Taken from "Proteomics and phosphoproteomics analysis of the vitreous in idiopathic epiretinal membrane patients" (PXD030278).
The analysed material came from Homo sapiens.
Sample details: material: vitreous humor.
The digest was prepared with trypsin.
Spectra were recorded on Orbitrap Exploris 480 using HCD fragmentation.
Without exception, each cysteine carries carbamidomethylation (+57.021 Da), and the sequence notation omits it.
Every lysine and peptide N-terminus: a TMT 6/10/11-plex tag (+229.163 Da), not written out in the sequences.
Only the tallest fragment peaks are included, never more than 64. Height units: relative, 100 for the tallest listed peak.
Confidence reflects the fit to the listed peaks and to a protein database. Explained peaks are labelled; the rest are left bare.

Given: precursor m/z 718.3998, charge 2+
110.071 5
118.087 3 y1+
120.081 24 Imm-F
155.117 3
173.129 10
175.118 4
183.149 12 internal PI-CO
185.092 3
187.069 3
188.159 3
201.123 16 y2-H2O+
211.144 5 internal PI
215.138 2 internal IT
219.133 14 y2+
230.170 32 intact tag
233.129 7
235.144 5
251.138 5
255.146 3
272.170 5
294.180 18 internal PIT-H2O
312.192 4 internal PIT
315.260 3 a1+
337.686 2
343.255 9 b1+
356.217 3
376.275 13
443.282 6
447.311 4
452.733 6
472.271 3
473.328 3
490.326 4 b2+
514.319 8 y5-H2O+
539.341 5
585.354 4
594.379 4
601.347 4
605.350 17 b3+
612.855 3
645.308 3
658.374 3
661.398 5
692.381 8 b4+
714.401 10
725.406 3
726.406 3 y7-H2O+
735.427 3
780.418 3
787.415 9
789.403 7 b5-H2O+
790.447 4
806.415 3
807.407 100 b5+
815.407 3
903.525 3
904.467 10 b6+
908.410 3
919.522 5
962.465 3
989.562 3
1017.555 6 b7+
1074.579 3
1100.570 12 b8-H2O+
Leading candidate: LFDSDPITVTV, 0.99
Modified residues: only the fixed ones
Elemental formula: C63[13C]4H107N12[15N]O21
Mass error: +2.9 ppm
Matched intensity: 63%
Cleavages seen: 9 of 10
Protein: Clusterin (CLU, P10909)
Termini: one end was not made by the enzyme
Residues whose order the peaks leave open: T8-V9